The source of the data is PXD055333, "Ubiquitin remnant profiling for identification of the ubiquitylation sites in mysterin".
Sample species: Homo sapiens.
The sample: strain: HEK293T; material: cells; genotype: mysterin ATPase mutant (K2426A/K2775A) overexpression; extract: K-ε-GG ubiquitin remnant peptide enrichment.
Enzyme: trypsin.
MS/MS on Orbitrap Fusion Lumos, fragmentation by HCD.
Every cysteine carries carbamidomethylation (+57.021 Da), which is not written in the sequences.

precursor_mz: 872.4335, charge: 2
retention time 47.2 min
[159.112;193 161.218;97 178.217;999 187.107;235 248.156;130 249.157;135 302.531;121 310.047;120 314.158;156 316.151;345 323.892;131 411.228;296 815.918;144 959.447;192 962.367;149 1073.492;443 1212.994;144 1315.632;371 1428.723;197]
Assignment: SVEIK(+114.04)NTCTSVYTK, probability 0.99
Modified residues: a diglycine remnant of ubiquitin on K5 | Molecular formula: C73H122N20O27S | Precursor mass error: +0.9 ppm | Matched intensity: 52% | Bonds covered: 7 of 13 | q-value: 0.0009 | Species: Homo sapiens | Measured neutral mass: 1742.852 Da
Fragment ions: y_2 248.156, y_3 411.228, y_8 959.447, y_9 1073.492, y_10 1315.632, y_11 1428.723, b_2 187.107, b_3 316.151, a_2 159.112